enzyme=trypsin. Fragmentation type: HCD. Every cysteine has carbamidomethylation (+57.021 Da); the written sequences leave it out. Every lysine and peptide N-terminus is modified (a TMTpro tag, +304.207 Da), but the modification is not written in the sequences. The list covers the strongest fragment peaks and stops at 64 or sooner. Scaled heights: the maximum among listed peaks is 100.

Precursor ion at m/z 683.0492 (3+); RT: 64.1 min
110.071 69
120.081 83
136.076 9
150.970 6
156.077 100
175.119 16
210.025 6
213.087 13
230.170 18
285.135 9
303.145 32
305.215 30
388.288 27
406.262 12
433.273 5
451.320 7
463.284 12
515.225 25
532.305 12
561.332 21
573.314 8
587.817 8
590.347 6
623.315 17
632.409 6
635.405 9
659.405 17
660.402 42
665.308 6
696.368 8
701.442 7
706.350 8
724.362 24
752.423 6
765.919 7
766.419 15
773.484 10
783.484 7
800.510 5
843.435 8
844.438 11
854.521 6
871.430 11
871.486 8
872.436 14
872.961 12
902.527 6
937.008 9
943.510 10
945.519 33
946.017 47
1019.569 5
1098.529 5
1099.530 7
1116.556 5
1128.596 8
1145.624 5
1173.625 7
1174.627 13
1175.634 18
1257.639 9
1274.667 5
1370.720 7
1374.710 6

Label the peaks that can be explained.
175.119 y1 | 701.442 y6 | 800.510 y7 | 1145.624 y10 | 573.314 y10^2 | 1274.667 y11 | 433.273 b2 | 561.332 b3 | 660.402 b4 | 773.484 b5 | 902.527 b6 | 783.484 y7-NH3 | 854.521 y8-NH3 | 1128.596 y10-NH3 | 1257.639 y11-NH3 | 1370.720 y12-NH3 | 632.409 a4 | 305.215 intact tag

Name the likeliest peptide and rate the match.
GAQVIENCAVTGIRVR
P(correct): 90%
Probably co-isolated: TGCTFPEKPDFH/3 at m/z 682.02, with 156.077 y1 | 303.145 y2 | 463.284 b2 | 515.225 y4 | 623.315 b3 | 724.362 b4 | 871.430 b5 | 1173.625 y7